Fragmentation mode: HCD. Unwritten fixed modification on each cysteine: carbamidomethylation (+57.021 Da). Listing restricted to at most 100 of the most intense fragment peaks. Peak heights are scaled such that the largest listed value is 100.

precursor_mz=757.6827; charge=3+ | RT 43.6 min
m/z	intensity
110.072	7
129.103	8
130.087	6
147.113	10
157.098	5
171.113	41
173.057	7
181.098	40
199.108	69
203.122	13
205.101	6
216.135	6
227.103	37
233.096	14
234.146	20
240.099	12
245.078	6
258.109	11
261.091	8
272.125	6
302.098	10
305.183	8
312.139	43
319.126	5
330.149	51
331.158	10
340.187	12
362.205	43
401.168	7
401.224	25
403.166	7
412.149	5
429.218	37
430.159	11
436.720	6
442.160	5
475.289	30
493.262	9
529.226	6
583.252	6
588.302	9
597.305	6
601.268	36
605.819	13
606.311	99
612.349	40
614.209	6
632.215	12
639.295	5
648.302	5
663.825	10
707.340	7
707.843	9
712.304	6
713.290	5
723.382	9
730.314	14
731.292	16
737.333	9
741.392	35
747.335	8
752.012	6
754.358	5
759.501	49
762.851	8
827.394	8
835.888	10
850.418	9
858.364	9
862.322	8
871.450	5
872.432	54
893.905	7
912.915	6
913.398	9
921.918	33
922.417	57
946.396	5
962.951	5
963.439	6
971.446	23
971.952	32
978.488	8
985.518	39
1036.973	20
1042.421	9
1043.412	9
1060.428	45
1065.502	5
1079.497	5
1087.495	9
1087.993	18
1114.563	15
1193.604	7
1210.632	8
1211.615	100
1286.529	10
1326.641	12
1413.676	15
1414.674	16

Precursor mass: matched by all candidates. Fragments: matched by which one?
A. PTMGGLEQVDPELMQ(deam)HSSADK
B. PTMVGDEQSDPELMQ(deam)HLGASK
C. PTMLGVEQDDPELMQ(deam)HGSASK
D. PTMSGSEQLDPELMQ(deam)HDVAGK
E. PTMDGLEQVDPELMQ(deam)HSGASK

(B)

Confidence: 99%
Fragment annotation: 110.072 (immonium H); 129.103 (y1-H2O); 130.087 (y1-NH3); 147.113 (y1); 157.098 (internal-VG); 171.113 (a2); 173.057 (internal-GD); 181.098 (b2-H2O); 199.108 (b2); 205.101 (internal-TM-CO); 216.135 (y2-H2O); 227.103 (internal-PE); 233.096 (internal-TM); 234.146 (y2); 240.099 (internal-EQ-H2O); 245.078 (internal-DE); 258.109 (internal-EQ); 261.091 (internal-MQ(deam)); 272.125 (internal-VGD); 302.098 (internal-GDE); 305.183 (y3); 312.139 (b3-H2O); 330.149 (b3); 340.187 (internal-PEL); 362.205 (y4); 401.168 (internal-VGDE); 401.224 (a4); 403.166 (internal-MVGD); 429.218 (b4); 430.159 (internal-GDEQ); 436.720 (y8 2+); 475.289 (y5); 493.262 (y9 2+); 583.252 (b6-H2O); 597.305 (y11-H2O 2+); 601.268 (b6); 606.311 (y11 2+); 612.349 (y6); 663.825 (y12 2+); 707.340 (y13 2+); 707.843 (y13 2+ isotope); 712.304 (b7-H2O); 723.382 (y7-H2O); 730.314 (b7); 737.333 (internal-PELMQ(deam)H); 741.392 (y7); 752.012 (precursor-NH3 3+); 762.851 (y14-NH3 2+); 835.888 (y15 2+); 858.364 (b8); 872.432 (y8); 912.915 (y17-H2O 2+); 913.398 (y17-NH3 2+); 921.918 (y17 2+); 922.417 (y17 2+ isotope); 971.446 (y18 2+); 971.952 (y18 2+ isotope); 985.518 (y9); 1036.973 (y19 2+); 1042.421 (b10-H2O); 1043.412 (b10-NH3); 1060.428 (b10); 1087.495 (y20 2+); 1087.993 (y20 2+ isotope); 1114.563 (y10); 1193.604 (y11-H2O); 1211.615 (y11); 1286.529 (b12); 1326.641 (y12); 1413.676 (y13); 1414.674 (y13 isotope)